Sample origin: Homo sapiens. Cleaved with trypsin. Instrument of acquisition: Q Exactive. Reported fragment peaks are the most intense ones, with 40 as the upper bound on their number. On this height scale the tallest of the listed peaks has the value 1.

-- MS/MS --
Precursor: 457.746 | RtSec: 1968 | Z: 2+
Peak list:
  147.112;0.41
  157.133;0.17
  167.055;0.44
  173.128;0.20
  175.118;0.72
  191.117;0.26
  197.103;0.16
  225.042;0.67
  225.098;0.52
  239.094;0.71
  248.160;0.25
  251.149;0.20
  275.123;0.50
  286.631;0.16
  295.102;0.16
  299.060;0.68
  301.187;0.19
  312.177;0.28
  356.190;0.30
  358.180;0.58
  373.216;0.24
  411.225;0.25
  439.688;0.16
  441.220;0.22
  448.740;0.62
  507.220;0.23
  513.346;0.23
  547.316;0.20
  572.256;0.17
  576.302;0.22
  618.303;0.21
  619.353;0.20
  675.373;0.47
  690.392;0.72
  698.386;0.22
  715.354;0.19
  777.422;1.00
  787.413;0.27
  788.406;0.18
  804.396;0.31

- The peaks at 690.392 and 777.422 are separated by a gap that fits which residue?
  The interval measures 87.030 and matches serine (S), residue mass 87.032.

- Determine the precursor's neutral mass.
  The m/z less the proton mass (1.00728), all multiplied by 2, is 913.477 Da.

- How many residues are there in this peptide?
  8 residues.

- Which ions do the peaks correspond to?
  175.118 → y1 +R
373.216 → y3 +PT
619.353 → y5 +FV
690.392 → y6 +A
777.422 → y7 +S
225.098 → b2 +HS
356.190 → y3-NH3
197.103 → a2
448.740 → precursor-H2O++

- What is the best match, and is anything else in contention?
  HSAFVPTR
Conf.: very high
Competing matches: -

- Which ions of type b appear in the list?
  b2.

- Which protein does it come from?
  Insulin receptor substrate 1 (IRS1, P35568), residues 573 to 580.